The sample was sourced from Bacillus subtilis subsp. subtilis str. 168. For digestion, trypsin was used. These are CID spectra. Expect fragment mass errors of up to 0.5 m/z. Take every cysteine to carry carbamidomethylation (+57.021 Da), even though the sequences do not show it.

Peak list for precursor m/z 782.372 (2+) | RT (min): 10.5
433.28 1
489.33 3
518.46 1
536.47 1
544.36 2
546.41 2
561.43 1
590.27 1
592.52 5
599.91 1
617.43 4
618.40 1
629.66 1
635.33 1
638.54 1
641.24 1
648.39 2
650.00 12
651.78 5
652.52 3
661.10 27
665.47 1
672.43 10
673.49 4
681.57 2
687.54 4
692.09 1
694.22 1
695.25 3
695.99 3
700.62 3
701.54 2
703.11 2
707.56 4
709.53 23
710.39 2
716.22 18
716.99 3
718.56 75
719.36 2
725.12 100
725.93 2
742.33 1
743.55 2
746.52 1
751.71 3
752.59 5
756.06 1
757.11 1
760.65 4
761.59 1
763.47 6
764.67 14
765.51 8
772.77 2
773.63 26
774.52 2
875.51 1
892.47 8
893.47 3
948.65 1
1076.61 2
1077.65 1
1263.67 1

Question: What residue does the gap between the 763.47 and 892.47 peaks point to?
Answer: Delta = 129.00; match: glutamate (E) (residue mass 129.04).

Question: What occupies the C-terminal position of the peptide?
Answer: K = lysine.

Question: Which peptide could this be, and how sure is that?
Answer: DSREQFEMRTHK
Probability: 0.99

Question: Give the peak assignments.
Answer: 725.12 (y11²⁺); 773.63 (p-H2O²⁺); 709.53 (b11²⁺); 716.22 (y11-H2O²⁺); 672.43 (y5); 892.47 (b7); 763.47 (b6); 673.49 (y5 iso1); 893.47 (b7 iso1)

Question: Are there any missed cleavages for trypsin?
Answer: 2 found, after R3 and R9.

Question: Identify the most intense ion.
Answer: Ion: y11²⁺. m/z: 725.12. Corresponds to the last 11 residues (SREQFEMRTHK), charge 2+.